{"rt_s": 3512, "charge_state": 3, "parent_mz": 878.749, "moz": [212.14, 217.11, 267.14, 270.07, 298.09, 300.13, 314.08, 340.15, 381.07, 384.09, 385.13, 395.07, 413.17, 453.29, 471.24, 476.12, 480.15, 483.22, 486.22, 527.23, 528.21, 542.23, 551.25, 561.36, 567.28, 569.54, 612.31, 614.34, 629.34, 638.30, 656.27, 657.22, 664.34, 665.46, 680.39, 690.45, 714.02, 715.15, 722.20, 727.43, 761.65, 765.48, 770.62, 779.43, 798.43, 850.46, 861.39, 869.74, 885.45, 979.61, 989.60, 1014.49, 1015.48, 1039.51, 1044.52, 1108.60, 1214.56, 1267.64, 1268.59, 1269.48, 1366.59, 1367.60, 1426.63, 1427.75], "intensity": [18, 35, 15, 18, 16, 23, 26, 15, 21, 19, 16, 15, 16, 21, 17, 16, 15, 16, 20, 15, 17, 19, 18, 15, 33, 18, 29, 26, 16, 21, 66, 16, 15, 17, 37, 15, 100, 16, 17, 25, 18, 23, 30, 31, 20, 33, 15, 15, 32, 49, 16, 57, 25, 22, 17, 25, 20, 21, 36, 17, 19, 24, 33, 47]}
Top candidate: EHNFQPGDNVEVC[Carbamidomethyl]EGELINLQGK[Label:13C(6)15N(2)]
Probability: 0.99
Alternative assignments: none
Chemical formula: C105[13C]6H172N30[15N]2O40S
Theoretical neutral mass: 2633.2271 Da
Intensity explained: 33%
Bonds covered: 14 of 22
From protein: Transcription elongation factor SPT5 (SUPT5H, O00267)
Position in protein: 417-439
Neutral mass: 2633.225 Da
Residues the ladder does not order: E1-H2, P6-N9, V10-E11, G15-L17, G22-K23
Fragment matches: 656.27 -> b5; 979.61 -> y9; 680.39 -> y6; 1268.59 -> y11; 567.28 -> y5; 1108.60 -> y10; 1367.60 -> y12; 1039.51 -> b9; 381.07 -> b3; 1267.64 -> b11; 453.29 -> y4; 638.30 -> b5-H2O; 798.43 -> y14++; 1366.59 -> b12; 212.14 -> y2; 1269.48 -> y11 isotope; 528.21 -> b4; 657.22 -> b5 isotope; 340.15 -> y3; 267.14 -> b2

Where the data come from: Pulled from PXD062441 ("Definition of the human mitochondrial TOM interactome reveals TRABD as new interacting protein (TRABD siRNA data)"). Source species: Homo sapiens. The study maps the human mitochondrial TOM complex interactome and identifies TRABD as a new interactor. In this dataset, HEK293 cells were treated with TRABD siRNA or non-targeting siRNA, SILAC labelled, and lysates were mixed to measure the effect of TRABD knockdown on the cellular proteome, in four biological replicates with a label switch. The sample: strain: HEK293 Flp-In T-REx; material: whole cell lysate; medium: SILAC DMEM high glucose with 10% dialyzed FBS; time: 72 h after siRNA transfection; silac mix: TRABD siRNA versus non-targeting siRNA. Peptides were produced with trypsin as the protease. The measurements used Orbitrap Ascend as the mass spectrometer and HCD for fragmentation. The fragment scans are low resolution (about ±0.5 m/z).